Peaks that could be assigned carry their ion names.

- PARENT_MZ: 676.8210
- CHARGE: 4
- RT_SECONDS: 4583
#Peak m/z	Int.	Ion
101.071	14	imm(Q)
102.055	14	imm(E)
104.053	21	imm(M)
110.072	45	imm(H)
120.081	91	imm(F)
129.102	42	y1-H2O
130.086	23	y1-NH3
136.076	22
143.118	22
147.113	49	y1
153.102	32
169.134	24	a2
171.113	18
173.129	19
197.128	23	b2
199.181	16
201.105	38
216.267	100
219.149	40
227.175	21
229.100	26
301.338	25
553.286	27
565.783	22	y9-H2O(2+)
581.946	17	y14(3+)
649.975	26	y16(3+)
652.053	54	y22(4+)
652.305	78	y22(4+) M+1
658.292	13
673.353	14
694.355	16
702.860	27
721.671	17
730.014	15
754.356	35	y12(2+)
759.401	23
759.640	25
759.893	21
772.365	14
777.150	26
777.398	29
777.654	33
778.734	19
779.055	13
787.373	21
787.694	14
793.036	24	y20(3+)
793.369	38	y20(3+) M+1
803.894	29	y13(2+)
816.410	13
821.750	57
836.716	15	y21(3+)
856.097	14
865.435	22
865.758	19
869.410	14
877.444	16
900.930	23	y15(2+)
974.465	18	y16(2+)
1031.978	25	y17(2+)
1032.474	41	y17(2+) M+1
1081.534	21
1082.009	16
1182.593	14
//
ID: VPMNTVDFGHVTEEW(ox)RDLQSAEK
Match probability: 30%
Precursor neutral mass: 2703.255 Da

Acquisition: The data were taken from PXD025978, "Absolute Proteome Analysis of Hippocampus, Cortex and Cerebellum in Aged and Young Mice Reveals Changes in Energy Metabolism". The specimen is from Mus musculus. Experimental condition: strain: C57BL/10J; extract: SDS lysate, MED FASP LysC and trypsin digest. The proteins were cleaved with trypsin. Spectra were acquired by HCD fragmentation; the instrument was Q Exactive HF.